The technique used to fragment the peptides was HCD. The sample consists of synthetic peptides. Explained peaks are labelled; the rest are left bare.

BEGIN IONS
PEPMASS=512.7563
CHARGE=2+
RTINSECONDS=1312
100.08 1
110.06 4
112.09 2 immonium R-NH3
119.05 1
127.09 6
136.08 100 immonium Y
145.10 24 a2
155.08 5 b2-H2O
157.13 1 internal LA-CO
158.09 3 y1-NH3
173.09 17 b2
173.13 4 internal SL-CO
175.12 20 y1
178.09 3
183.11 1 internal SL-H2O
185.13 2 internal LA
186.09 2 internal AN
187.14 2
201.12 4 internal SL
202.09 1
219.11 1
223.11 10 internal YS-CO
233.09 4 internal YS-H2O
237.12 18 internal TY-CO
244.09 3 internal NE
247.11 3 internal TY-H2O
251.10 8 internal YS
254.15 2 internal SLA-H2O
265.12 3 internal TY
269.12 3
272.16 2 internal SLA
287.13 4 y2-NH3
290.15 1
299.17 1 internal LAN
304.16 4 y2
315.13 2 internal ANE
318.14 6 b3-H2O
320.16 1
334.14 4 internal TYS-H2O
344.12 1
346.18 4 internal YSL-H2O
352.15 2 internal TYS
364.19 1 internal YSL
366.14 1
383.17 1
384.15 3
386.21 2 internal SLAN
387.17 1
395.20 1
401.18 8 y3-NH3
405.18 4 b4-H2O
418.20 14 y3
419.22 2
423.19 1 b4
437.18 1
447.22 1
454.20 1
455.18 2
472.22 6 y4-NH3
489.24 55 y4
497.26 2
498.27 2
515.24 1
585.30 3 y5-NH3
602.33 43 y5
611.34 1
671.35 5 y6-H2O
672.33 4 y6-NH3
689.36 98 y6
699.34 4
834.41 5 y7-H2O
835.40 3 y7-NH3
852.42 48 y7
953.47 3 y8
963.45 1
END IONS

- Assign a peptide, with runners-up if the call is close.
  ATYSLANER
Match probability: 0.99

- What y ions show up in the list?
  y1, y2, y3, y4, y5, y6, y7 and y8.

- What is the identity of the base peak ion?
  m/z 136.08 is immonium Y: the immonium ion of tyrosine.

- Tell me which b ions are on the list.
  b2 and b4.